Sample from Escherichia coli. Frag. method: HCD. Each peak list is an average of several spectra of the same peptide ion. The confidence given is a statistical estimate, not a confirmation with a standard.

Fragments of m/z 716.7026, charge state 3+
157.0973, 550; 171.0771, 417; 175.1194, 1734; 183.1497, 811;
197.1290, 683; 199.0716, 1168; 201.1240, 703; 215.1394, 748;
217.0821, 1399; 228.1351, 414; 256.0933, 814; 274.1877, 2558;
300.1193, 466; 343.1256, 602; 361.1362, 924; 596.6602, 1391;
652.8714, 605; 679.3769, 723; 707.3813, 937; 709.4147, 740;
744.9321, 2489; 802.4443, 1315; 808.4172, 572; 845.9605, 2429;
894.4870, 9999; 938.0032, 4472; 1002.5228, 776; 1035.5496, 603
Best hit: SGESPSDALLRGGIEYIEVR, probability 0.99
Modifications: none; Molecular formula: C92H150N26O33; Monoisotopic mass: 2147.0859 Da; Bond coverage: 13 of 19
Assignments:
894.4870,y16++
938.0032,y17++
274.1877,y2
744.9321,y13++
845.9605,y15++
175.1194,y1
217.0821,ES internal
802.4443,y14++
199.0716,ES-H2O internal
361.1362,b4
256.0933,b3-H2O
1002.5228,y18++
709.4147,y12++
679.3769,y5
652.8714,y11++
1035.5496,y9
343.1256,b4-H2O
808.4172,y6
300.1193,PSD internal
228.1351,GGI internal